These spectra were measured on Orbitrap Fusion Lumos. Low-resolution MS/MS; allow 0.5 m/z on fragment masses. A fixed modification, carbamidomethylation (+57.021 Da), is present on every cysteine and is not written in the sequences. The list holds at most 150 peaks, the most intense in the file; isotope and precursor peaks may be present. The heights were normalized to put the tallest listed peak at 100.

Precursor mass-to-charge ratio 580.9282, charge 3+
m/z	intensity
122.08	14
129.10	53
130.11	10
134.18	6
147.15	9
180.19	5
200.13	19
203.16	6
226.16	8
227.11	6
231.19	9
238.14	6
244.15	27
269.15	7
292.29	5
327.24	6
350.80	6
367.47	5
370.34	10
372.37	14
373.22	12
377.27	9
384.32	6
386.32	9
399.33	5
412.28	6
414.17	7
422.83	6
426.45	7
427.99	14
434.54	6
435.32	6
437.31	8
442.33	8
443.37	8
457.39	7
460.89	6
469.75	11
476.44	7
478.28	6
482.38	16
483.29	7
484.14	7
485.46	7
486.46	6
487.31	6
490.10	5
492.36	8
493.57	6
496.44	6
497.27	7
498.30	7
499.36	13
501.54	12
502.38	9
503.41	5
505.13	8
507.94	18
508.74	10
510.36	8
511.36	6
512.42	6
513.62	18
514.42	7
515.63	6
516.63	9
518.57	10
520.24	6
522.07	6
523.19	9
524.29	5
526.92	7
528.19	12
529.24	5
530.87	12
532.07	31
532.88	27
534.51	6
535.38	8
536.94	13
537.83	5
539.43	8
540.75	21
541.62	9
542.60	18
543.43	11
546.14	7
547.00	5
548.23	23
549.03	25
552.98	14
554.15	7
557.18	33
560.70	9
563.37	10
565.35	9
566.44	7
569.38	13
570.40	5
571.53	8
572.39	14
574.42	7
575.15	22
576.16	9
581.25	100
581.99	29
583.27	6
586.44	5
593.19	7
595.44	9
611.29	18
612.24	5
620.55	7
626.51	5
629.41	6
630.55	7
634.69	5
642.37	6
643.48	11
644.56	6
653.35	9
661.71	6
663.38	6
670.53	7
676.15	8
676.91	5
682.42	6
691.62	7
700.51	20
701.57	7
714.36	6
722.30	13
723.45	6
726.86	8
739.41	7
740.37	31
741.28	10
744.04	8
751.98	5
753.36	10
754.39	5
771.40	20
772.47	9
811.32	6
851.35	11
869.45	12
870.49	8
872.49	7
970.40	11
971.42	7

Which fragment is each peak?
147.15 (y1), 482.38 (y4), 611.29 (y5), 740.37 (y6), 869.45 (y7), 970.40 (y8), 372.37 (b3), 572.39 (b5), 629.41 (b6), 501.54 (b10^2), 630.55 (b12^2), 129.10 (y1-H2O), 327.24 (y3-H3PO4), 384.32 (y4-H3PO4), 642.37 (y6-H3PO4), 507.94 (y10-H3PO4^2), 226.16 (b2-H2O or y2-H2O), 244.15 (y2 or b2), 386.32 (b8^2 or y7-H3PO4^2), 771.40 (b8 or y7-H3PO4), 548.23 (parent-H3PO4^3), 575.15 (parent-H2O^3), 612.24 (y5 M+1), 741.28 (y6 M+1), 870.49 (y7 M+1), 971.42 (y8 M+1)

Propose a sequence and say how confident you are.
DKKAEGAATEEEGT[Phospho]PK
How sure: 99%

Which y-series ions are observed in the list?
y1, y4, y5, y6, y7 and y8.

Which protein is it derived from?
Brain acid soluble protein 1 (BASP1, P80723), residues 23 to 38.

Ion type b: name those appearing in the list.
b3, b5, b6, b10 and b12.

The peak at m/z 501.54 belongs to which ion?
The ion b10^2 accounts for m/z 501.54: the first 10 residues (DKKAEGAATE), charge 2+.